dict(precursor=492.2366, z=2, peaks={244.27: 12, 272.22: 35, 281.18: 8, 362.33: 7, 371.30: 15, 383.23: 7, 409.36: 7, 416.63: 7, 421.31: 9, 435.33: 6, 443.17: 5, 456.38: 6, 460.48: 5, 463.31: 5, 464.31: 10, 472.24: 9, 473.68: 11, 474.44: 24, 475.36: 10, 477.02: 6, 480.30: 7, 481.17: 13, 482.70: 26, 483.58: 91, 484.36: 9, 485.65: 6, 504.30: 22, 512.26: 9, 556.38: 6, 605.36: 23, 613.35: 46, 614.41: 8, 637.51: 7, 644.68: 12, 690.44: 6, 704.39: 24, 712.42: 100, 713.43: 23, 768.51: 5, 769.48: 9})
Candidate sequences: {"DGVVTYSDK": "very likely, 90%"}
Modified residues: none; Molecular formula: C42H66N10O17; Share of listed intensity explained: 57%; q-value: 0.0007; Residues the ladder does not order: D1-V3, Y6-K9
Annotation:
- a3 or y2-H2O, 244.27
- b3, 272.22
- b4, 371.30
- b5, 472.24
- prec-H2O²⁺, 483.58
- y4, 512.26
- y5, 613.35
- y5 M+1, 614.41
- b7-H2O, 704.39
- y6, 712.42
- y6 M+1, 713.43

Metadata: Species listed for the study: Bathymodiolus thermophilus and Bathymodiolus azoricus. Experimental condition: material: gill tissue. The protein sample was treated with trypsin for digestion. The fragment scans are low resolution (about ±0.5 m/z).